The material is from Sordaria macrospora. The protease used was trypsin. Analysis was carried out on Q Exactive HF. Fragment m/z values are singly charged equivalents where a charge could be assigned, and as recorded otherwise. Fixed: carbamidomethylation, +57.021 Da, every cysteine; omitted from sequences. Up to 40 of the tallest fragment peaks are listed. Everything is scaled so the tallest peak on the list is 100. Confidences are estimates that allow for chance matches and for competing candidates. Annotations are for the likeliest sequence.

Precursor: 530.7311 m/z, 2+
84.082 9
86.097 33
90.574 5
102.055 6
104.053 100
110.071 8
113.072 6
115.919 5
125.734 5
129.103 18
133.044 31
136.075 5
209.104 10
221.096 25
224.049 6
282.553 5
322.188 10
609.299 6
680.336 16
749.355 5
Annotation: y2 +MA (221.096); b2 +AH (209.104); b3 +I (322.188); b6 +ASE (609.299); b7 +A (680.336); L/I immonium (86.097); E immonium (102.055); M immonium (104.053); H immonium (110.071); C(cam) immonium (133.044)
Possible identities:
#1 AHIASEACMA (prob. 0.99)
Modifications: only the fixed ones | Molecular formula: C42H69N13O15S2 | Calculated mass: 1059.4478 Da | Precursor mass error: -0.1 ppm | Explained intensity: 78% | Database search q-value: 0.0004 | Measured neutral mass: 1059.448 Da | Cleavage: one end was not made by the enzyme